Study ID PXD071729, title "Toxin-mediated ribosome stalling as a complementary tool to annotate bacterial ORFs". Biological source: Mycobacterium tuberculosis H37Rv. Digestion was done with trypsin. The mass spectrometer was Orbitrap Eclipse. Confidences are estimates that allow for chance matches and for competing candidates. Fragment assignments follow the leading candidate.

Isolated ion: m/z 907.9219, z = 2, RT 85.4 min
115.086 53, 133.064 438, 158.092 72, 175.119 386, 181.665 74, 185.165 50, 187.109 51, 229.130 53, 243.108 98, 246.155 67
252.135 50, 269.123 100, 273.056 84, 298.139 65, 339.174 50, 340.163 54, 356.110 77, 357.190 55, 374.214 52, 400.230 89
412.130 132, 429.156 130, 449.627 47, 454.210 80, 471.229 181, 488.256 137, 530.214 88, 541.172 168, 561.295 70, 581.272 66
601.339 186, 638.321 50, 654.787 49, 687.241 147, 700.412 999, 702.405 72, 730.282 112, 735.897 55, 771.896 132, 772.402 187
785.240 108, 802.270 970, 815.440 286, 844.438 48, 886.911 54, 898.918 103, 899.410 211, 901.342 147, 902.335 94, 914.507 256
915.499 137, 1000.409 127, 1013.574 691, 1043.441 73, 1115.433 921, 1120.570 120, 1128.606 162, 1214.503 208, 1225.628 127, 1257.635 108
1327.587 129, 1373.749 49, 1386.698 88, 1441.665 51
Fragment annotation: y_1 175.119, y_2 246.155, y_3 374.214, y_4 488.256, y_5 601.339, y_6 700.412, y_7 815.440, y_8 914.507, y_9 1013.574, y_10 1128.606, y_11 1257.635, y_12 1386.698, y_13^2+ 771.896, b_2 273.056, b_3 429.156, b_5 687.241, b_6 802.270, b_7 901.342, b_8 1000.409, b_9 1115.433, b_10 1214.503, b_11 1327.587, y_1-17 158.092, y_2-17 229.130, y_3-17 357.190, y_4-17 471.229, b_3-17 412.130, b_4-17 541.172, b_6-17 785.240, prec-18^2+ 898.918, prec-17^2+ 899.410, int. NQ 243.108, y_13^2+ M+1 772.402
Candidates:
1. C(+39.99)EREEDVVDVINQAR: 0.75
Precursor neutral mass: 1813.829 Da